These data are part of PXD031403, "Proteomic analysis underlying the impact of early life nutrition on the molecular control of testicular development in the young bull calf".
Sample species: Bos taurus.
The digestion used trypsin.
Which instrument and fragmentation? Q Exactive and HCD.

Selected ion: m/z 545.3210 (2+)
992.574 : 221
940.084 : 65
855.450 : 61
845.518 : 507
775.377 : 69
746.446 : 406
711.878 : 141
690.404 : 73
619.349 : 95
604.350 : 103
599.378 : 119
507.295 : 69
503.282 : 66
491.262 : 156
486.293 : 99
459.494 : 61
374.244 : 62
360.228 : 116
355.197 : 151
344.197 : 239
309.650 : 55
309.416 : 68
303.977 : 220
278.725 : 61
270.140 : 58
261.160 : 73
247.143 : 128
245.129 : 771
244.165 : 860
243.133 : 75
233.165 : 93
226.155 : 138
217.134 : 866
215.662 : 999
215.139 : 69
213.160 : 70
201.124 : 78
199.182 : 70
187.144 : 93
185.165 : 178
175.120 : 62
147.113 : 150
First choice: PFVFILEPK
ID confidence: secure, 99%
Modified residues: none
Calculated mass: 1088.6270 Da
Mass error: +0.4 ppm
From protein: 1-phosphatidylinositol 4,5-bisphosphate phosphodiesterase gamma (PLCG2, A0AAA9S613)
Measured neutral mass: 1088.627 Da
Residues whose order the peaks leave open: L6-E7
Fragment matches: y1 = 147.11; internal LE-CO = 215.14; a2 = 217.13; y2-H2O = 226.16; internal FI-CO = 233.17; internal LE = 243.13; y2 = 244.17; b2 = 245.13; internal FV = 247.14; internal FI = 261.16; b3 = 344.20; y3-H2O = 355.20; internal VFI = 360.23; internal FIL = 374.24; y4 = 486.29; b4 = 491.26; internal FVFI = 507.30; y5 = 599.38; b5 = 604.35; y6 = 746.45; y7 = 845.52; y8 = 992.57